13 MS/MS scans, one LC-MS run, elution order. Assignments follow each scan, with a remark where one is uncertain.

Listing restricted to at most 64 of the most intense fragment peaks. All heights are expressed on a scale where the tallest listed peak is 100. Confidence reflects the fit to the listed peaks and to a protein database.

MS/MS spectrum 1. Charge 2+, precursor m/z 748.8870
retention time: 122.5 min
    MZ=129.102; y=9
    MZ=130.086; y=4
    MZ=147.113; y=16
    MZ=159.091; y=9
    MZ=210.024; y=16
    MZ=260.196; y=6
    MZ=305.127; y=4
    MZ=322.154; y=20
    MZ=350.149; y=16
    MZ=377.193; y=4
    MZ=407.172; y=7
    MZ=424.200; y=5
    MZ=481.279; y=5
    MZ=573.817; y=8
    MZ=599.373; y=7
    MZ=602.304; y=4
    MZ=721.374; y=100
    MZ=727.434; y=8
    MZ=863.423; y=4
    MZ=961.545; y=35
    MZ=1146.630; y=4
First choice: WYGQPHGAPELLK via the M+1 peak [99%]
Explained peaks: 129.102 = y1-H2O+, 130.086 = y1-NH3+, 147.113 = y1+, 159.091 = immonium W, 260.196 = y2+, 322.154 = a2+, 350.149 = b2+, 407.172 = b3+, 481.279 = y9++, 573.817 = y11++, 599.373 = y5+, 727.434 = y7+, 961.545 = y9+, 1146.630 = y11+

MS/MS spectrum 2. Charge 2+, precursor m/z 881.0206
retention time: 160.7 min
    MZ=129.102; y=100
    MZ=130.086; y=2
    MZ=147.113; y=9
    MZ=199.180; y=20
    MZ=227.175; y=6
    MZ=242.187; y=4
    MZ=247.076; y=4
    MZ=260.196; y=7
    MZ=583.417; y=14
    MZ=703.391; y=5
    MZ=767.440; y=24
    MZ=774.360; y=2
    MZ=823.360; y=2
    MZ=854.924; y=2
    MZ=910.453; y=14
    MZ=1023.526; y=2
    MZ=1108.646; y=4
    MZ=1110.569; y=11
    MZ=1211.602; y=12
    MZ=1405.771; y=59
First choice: IIKPAEGAYAYPLLIK via the M+1 peak [65%]; IIKPAEGAYSFPLLIK via the M+1 peak [20%]
Another sequence also explains some of the peaks.
Explained peaks under the best match: 129.102 = y1-H2O+, 130.086 = y1-NH3+, 147.113 = y1+, 199.180 = a2+, 227.175 = b2+, 242.187 = y2-H2O+, 260.196 = y2+, 583.417 = y5+, 703.391 = y13++, 767.440 = y14++, 1108.646 = y10+, 1405.771 = y13+

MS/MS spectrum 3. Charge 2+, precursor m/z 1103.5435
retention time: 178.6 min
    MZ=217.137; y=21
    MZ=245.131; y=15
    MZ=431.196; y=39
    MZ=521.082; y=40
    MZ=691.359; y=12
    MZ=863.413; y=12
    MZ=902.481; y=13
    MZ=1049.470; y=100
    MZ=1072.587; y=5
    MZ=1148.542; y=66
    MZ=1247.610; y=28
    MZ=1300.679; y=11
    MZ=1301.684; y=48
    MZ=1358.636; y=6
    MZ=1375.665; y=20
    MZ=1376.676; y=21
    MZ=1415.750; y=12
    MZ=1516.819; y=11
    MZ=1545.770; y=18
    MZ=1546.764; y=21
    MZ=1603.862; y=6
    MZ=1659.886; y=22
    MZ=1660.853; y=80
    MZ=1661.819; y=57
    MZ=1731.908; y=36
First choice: MLADIDGLQVVGEGDSGESALK via the M+2 peak [90%]
Explained peaks: 217.137 = a2+, 245.131 = b2+, 431.196 = b4+, 691.359 = y7+, 863.413 = y9+, 1049.470 = y11+, 1148.542 = y12+, 1247.610 = y13+, 1358.636 = y14-NH3+, 1375.665 = y14+, 1376.676 = y14+ isotope, 1545.770 = y16+, 1546.764 = y16+ isotope

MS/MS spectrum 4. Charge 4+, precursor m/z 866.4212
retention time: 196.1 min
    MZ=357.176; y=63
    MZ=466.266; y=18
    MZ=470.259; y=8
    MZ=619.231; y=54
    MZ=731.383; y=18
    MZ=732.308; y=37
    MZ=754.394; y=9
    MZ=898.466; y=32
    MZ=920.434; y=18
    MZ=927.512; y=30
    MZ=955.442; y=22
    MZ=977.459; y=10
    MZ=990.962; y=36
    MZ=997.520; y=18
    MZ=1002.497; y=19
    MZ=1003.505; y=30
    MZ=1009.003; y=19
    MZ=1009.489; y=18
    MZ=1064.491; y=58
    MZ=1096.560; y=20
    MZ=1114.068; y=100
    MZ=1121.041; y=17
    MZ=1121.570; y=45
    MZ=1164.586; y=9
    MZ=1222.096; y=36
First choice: C[Carbamidomethyl]MQQALSTVDTPIDYLNTHGTSTPVGDVAEIK via the M+1 peak [90%]
Explained peaks: 619.231 = b5+, 731.383 = y7+, 732.308 = b6+, 927.512 = y9+, 1009.003 = y19++, 1114.068 = y21++, 1164.586 = y22++, 1222.096 = y23++

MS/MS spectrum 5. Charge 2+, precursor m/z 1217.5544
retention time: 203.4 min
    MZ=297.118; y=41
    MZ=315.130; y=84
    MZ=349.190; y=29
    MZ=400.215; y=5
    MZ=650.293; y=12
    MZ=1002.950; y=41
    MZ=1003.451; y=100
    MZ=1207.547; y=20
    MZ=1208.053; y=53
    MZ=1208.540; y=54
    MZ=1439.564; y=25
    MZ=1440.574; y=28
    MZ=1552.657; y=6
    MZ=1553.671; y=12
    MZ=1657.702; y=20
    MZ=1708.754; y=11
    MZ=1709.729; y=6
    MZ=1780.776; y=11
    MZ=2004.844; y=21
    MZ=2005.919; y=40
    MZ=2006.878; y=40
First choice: EANLPQAGVLHC[Carbamidomethyl]FTEDWDMAK via the M+2 peak [85%]; EANLPQAGVLHC[Carbamidomethyl]FTDDWEMAK via the M+2 peak [5%]
Another sequence also explains some of the peaks.
Explained peaks under the best match: 297.118 = b3-H2O+, 315.130 = b3+, 349.190 = y3+, 650.293 = y5+, 1002.950 = y17++, 1003.451 = y17++ isotope, 1207.547 = p-H2O++, 1208.053 = p-H2O++ isotope, 1439.564 = y11+, 1440.574 = y11+ isotope, 1552.657 = y12+, 1553.671 = y12+ isotope, 1708.754 = y14+

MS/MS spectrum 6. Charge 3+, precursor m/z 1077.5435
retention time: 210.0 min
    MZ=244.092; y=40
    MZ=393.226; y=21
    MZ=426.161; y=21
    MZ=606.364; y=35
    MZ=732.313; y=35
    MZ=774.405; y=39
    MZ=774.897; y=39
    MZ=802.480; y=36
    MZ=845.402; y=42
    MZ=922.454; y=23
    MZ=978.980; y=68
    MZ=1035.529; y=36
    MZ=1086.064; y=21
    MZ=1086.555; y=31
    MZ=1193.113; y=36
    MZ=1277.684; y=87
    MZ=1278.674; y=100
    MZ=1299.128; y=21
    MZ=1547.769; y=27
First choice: SQPAPLNLPVPPHSYESDEIIVIGVDQENA via the M+2 peak [55%]
Explained peaks: 606.364 = int. PAPLNL, 732.313 = y7+, 845.402 = y8+, 1086.555 = b20++, 1277.684 = b24++

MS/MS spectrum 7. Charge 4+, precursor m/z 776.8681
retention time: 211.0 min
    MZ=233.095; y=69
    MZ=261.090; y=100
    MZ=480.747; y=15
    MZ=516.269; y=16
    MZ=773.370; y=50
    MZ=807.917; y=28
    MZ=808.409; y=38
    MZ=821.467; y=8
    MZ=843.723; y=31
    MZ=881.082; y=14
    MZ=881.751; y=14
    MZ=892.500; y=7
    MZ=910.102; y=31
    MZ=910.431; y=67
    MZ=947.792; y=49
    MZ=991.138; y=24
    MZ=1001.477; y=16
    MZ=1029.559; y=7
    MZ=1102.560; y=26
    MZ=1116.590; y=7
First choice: MELSLSTEHQDSEPC[Carbamidomethyl]QLSHALLAYWR via the M+3 peak [85%]
Explained peaks: 233.095 = a2+, 261.090 = b2+, 807.917 = y13++, 821.467 = y6+, 881.082 = y22+++, 892.500 = y7+, 910.102 = y23+++, 910.431 = y23+++ isotope, 947.792 = y24+++, 1029.559 = y8+, 1116.590 = y9+

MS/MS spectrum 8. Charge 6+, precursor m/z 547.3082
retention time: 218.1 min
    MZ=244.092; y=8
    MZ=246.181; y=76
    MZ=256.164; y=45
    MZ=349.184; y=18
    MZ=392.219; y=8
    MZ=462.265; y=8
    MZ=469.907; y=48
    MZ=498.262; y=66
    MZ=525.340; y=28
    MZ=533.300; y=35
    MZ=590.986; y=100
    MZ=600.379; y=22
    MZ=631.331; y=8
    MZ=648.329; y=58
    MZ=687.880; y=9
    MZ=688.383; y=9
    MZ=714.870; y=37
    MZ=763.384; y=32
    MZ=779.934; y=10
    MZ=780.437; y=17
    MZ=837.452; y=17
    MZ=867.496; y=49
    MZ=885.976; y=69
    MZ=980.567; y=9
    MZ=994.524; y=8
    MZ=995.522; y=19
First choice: LAALVGVQDLLVVDTPDALLIAHKDHAQDVK via the M+1 peak [85%]; LAALVGVENLLVVDTPDALLIAHKDHAQDVK via the M+1 peak [5%]
Another sequence also explains some of the peaks.
Explained peaks under the best match: 244.092 = int. QD, 246.181 = y2+, 256.164 = b3+, 349.184 = y6++, 525.340 = b6+, 590.986 = y16+++, 631.331 = y11++, 687.880 = y12++, 688.383 = y12++ isotope, 779.934 = y14++, 780.437 = y14++ isotope, 837.452 = y15++, 867.496 = b9+, 885.976 = y16++, 980.567 = b10+

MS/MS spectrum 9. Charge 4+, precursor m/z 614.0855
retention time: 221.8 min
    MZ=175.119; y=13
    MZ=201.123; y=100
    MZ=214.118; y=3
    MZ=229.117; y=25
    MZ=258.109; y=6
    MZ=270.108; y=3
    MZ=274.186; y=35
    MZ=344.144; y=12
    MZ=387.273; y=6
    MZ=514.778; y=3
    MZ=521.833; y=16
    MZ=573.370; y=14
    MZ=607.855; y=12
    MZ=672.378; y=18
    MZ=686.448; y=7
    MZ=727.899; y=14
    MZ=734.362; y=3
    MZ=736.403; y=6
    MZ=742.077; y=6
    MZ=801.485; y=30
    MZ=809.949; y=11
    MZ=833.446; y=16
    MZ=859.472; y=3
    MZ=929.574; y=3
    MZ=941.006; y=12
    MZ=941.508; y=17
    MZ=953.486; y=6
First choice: DLDVKYVFQEGDLKDLSVLVR via the M+2 peak [99%]
Explained peaks: 175.119 = y1+, 201.123 = a2+, 229.117 = b2+, 258.109 = int. QE, 274.186 = y2+, 344.144 = b3+, 387.273 = y3+, 521.833 = y9++, 573.370 = y5+, 607.855 = y11++, 672.378 = y12++, 686.448 = y6+, 727.899 = y13-NH3++, 734.362 = b6+, 736.403 = y13++, 801.485 = y7+, 809.949 = y14++, 833.446 = b7+, 859.472 = y15++, 929.574 = y8+, 941.006 = y16++, 941.508 = y16++ isotope

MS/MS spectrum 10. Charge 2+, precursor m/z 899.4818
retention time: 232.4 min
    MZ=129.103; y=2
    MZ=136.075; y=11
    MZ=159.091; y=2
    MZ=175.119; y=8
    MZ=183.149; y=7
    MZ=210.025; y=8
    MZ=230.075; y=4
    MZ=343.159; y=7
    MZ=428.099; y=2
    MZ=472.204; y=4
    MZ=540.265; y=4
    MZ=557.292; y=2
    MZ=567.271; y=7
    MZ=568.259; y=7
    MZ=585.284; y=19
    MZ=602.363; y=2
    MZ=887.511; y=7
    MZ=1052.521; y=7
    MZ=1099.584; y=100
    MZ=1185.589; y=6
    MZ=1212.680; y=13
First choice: EIDNLLPWVDQSLVR via the M+1 peak [90%]
Explained peaks: 159.091 = immonium W, 175.119 = y1+, 230.075 = int. DN, 343.159 = int. IDN, 472.204 = b4+, 557.292 = a5+, 567.271 = b5-H2O+, 568.259 = b5-NH3+, 585.284 = b5+, 602.363 = y5+, 1099.584 = y9+, 1212.680 = y10+

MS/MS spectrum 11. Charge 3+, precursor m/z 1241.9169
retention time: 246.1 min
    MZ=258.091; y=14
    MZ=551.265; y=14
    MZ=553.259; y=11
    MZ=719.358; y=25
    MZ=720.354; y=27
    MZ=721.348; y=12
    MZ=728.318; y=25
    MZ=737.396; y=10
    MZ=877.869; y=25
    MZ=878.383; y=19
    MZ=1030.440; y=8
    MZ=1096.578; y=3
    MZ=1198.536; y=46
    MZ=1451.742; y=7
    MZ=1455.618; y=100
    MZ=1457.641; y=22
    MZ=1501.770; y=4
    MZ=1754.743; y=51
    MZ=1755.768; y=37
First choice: W[Oxidation]VLSTSIIGDGDTLSFGTTPAMPC[Carbamidomethyl]PASGFGEGSFDK via the M+2 peak [45%]; WVLSTSIIGDGDTLSFGTTPAM[Oxidation]PC[Carbamidomethyl]PASGFGEGSFDK via the M+2 peak [10%]
The doubt is over which residue is modified.
Explained peaks under the best match: 258.091 = int. PC[Carbamidomethyl], 553.259 = y5+, 728.318 = y14++, 877.869 = y17++, 1030.440 = y10+, 1198.536 = y12+, 1455.618 = y14+, 1754.743 = y17+

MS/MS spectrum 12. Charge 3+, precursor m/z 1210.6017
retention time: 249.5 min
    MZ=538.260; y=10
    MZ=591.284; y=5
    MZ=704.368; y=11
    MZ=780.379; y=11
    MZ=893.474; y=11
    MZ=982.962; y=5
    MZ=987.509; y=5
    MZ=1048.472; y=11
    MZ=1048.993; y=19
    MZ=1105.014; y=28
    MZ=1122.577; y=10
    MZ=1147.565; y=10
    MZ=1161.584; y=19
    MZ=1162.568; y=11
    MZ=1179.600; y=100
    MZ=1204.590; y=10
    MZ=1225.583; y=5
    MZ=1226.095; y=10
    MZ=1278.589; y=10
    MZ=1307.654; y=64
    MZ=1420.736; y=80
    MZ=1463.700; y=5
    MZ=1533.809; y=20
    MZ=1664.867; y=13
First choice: IENPHLWDAAMKEEATQMILQGTQLEIEYAR via the M+1 peak [90%]
Explained peaks: 538.260 = y4+, 591.284 = b5+, 704.368 = b6+, 780.379 = y6+, 893.474 = y7+, 982.962 = b17++, 1048.472 = b18++, 1105.014 = b19++, 1122.577 = y9+, 1147.565 = b10+, 1161.584 = b20++, 1162.568 = y10-NH3+, 1179.600 = y10+, 1204.590 = p-NH3+++, 1225.583 = b21++, 1226.095 = b21++ isotope, 1278.589 = b11+, 1307.654 = y11+, 1420.736 = y12+, 1533.809 = y13+, 1664.867 = y14+

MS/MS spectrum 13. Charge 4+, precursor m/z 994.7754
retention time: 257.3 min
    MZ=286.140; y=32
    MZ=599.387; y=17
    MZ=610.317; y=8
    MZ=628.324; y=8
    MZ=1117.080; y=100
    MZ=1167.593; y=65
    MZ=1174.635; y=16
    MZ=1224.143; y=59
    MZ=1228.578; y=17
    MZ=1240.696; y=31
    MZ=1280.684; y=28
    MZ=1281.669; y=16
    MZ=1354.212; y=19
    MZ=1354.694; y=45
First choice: VADVATAVAAADLVM[Oxidation]ILTPDEFQGALYKNEIEPNIKK via the M+2 peak [60%]
Explained peaks: 286.140 = b3+, 599.387 = y5+, 610.317 = b7-H2O+, 628.324 = b7+, 1117.080 = y19++, 1167.593 = y20++, 1224.143 = y21++, 1280.684 = y22++, 1354.212 = y23++

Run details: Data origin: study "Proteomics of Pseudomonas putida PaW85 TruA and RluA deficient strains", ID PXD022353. Organism of origin: Pseudomonas putida KT2440. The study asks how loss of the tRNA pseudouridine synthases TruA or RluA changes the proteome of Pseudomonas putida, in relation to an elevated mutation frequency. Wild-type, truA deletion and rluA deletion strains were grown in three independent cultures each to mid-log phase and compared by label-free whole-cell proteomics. Conditions of this sample: strain: PaW85 (KT2440 isogenic); material: whole cells; genotype: wild type; medium: M9 glucose + casamino acids; time: mid-log phase. Peptides were produced with trypsin as the protease. The instrument in this experiment was LTQ Orbitrap XL.